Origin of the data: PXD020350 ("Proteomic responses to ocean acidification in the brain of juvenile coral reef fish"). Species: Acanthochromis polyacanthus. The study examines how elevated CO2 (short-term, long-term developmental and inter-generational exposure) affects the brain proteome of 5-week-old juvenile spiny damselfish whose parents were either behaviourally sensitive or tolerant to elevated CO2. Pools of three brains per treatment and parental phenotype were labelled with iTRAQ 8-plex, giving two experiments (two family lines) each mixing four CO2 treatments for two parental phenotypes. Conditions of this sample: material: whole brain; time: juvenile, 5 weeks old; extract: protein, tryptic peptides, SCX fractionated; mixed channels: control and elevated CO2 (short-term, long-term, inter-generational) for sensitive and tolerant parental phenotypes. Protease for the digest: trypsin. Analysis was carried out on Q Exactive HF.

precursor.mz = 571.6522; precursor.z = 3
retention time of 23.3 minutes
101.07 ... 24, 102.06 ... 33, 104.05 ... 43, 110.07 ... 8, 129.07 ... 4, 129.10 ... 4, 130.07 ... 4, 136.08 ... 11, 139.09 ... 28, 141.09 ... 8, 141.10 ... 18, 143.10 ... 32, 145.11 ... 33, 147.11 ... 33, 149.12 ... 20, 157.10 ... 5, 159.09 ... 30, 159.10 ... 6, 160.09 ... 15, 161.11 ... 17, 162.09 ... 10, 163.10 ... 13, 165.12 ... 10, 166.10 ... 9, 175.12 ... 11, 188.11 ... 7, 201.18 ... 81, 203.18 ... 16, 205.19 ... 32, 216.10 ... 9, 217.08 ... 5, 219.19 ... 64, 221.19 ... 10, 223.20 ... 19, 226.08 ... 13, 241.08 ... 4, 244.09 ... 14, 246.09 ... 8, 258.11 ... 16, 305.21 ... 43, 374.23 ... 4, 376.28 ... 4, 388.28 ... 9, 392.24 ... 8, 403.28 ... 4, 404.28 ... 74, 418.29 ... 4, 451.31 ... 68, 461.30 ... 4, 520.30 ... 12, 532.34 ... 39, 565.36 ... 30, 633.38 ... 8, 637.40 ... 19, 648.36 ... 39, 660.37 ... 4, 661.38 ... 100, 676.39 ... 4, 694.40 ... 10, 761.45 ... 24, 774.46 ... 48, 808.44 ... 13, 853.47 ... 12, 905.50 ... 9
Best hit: [+304.2054]-VQELMNENK[+304.2054] (0.99)
Calculated monoisotopic mass: 1711.9388 Da; Precursor error: -2.4 ppm; Explained intensity: 42%; Neutral mass: 1711.935 Da; Stretches of unproven order: none
Fragment annotation:
- 101.07: imm Q
- 102.06: imm E
- 104.05: imm M
- 305.21: intact tag
- 376.28: a1
- 404.28: b1
- 451.31: y1
- 532.34: b2
- 565.36: y2
- 633.38: a3
- 661.38: b3
- 676.39: y3-H2O
- 694.40: y3
- 774.46: b4
- 808.44: y4
- 905.50: b5